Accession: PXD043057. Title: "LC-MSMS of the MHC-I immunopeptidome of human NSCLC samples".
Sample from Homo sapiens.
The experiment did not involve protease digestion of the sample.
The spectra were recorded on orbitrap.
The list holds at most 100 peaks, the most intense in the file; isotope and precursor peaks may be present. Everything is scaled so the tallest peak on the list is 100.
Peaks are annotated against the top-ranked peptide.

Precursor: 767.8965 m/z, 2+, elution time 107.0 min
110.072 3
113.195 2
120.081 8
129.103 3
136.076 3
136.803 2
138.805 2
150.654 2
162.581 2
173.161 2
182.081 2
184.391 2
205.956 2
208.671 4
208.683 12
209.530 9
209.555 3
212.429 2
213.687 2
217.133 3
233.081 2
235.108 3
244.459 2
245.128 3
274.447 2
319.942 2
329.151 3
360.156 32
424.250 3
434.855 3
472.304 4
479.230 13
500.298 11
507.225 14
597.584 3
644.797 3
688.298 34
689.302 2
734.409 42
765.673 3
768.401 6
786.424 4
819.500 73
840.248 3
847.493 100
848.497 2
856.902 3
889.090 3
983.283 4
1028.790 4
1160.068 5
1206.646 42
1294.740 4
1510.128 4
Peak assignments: 182.081 -> y1, 329.151 -> y2, 688.298 -> y5, 500.298 -> b4, 734.409 -> b6, 847.493 -> b7, 424.250 -> b7 2+, 1206.646 -> b10, 472.304 -> a4, 819.500 -> a7, 217.133 -> int. PF-CO, 245.128 -> int. PF, 360.156 -> int. PFD, 507.225 -> int. PFDF, 110.072 -> imm H, 120.081 -> imm F, 136.076 -> imm Y, 689.302 -> y5 M+1, 848.497 -> b7 M+1
Sequences that fit: {"RPFVPHIPFDFY": 0.90}
Mods: none; Theoretical neutral mass: 1533.7769 Da; Precursor mass error: +1.0 ppm; Intensity explained: 75%; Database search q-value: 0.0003; Protein's organism: Homo sapiens; Precursor neutral mass: 1533.778 Da; Order taken from the database: R1-V4, P5-H6, P8-D10